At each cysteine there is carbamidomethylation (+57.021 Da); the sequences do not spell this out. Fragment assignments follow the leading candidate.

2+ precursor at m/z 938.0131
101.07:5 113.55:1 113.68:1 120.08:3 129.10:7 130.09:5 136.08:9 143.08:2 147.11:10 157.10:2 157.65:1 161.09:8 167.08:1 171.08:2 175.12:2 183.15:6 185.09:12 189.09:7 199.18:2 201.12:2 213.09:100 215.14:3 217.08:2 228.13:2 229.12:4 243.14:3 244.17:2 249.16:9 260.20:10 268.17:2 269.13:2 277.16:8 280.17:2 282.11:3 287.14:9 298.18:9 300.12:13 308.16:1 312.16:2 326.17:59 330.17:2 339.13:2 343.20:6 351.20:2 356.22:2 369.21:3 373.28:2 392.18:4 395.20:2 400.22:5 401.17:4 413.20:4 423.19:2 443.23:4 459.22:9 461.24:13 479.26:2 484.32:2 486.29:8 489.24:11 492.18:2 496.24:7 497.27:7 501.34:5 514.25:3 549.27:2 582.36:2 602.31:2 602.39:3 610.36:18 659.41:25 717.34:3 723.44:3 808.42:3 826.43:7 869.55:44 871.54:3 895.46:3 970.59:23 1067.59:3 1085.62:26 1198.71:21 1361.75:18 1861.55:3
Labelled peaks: 101.07: imm Q, 129.10: y1-H2O, 130.09: y1-NH3, 136.08: imm Y, 147.11: y1, 161.09: a2, 171.08: b2-H2O, 189.09: b2, 260.20: y2, 268.17: internal PIG, 269.13: internal GTQ-H2O, 282.11: internal SPD-H2O, 287.14: internal GTQ, 300.12: internal SPD, 312.16: internal LDT-H2O, 326.17: internal PDL, 330.17: internal LDT, 343.20: internal TQI, 369.21: internal TPIG, 373.28: y3, 392.18: internal DLY, 400.22: internal IGTQ, 401.17: b4, 413.20: internal SPDL, 489.24: internal PDLY, 496.24: b5-H2O, 497.27: internal PIGTQ, 501.34: y4, 514.25: b5, 602.39: y5, 610.36: internal PIGTQI, 659.41: y6, 717.34: internal PDLYLD, 869.55: y8, 970.59: y9, 1085.62: y10, 1198.71: y11
Sequences that fit:
#1 TSPDLYLDTPIGTQIIK | high, 99%
PTMs: none; Formula: C85H139N19O28; Precursor mass error: +4.2 ppm; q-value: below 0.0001; From protein: Helix-turn-helix domain-containing protein (FUT82_16235, A0A0B7H1F1); Measured neutral mass: 1874.012 Da

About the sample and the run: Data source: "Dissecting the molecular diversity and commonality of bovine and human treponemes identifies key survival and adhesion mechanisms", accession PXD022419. Sample details: material: cell pellet. The enzyme used for digestion was trypsin. Instrument for these spectra: Q Exactive.